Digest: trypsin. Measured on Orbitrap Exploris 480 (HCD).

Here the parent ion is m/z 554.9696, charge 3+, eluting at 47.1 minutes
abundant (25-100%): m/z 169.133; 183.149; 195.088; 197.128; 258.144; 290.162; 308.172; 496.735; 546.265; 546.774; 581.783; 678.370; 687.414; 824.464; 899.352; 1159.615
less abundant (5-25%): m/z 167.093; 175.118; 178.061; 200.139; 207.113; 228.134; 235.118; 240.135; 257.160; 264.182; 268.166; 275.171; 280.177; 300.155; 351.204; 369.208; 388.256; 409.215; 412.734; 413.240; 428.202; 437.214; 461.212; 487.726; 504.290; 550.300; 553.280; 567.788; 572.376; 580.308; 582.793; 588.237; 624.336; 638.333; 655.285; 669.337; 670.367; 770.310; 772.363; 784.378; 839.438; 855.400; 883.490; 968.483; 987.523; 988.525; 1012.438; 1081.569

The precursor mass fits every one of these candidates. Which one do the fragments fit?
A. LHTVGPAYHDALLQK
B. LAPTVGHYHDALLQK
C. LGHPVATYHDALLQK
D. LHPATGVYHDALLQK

C. The b and y ions that match come to 11 for A, 11 for B, 16 for C and 11 for D.

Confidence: very strong, 99%
Matched peaks: 275.171 [y2] | 388.256 [y3] | 572.376 [y5] | 687.414 [y6] | 824.464 [y7] | 412.734 [y7 2+] | 987.523 [y8] | 1159.615 [y10] | 580.308 [y10 2+] | 678.370 [y12 2+] | 308.172 [b3] | 504.290 [b5] | 839.438 [b8] | 546.265 [b10 2+] | 581.783 [b11 2+] | 638.333 [b12 2+] | 257.160 [y2-H2O] | 258.144 [y2-NH3] | 670.367 [y6-NH3] | 290.162 [b3-H2O] | 280.177 [a3] | 268.166 [int. PVA] | 300.155 [int. DAL] | 413.240 [int. DALL] | 437.214 [int. HDAL] | 669.337 [int. PVATYH] | 988.525 [y8 M+1]